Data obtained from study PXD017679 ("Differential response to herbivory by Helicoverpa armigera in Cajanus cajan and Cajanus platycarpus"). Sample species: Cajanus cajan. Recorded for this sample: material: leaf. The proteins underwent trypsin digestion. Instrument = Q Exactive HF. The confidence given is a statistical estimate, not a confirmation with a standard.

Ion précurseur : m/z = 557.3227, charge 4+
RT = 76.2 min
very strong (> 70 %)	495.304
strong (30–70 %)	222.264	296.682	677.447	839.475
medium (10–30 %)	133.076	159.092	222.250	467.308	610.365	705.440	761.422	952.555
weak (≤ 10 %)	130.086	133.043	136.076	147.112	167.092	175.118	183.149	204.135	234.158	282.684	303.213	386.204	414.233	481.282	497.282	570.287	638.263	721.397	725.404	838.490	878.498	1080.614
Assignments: 147.11 [y1] | 497.28 [y4] | 610.37 [y5] | 839.48 [y7] | 952.56 [y8] | 1080.61 [y9] | 761.42 [y14++] | 495.30 [b5] | 296.68 [b6++] | 705.44 [b7] | 130.09 [y1-NH3] | 721.40 [y6-NH3] | 467.31 [a5] | 677.45 [a7] | 386.20 [int SGLQ] | 570.29 [int PSSGLQ]
Top hit: AGRPIPIPSSGLQITQLGH(+57.02)VK, 0.35; else other, 0.65
Measured neutral mass: 2225.262 Da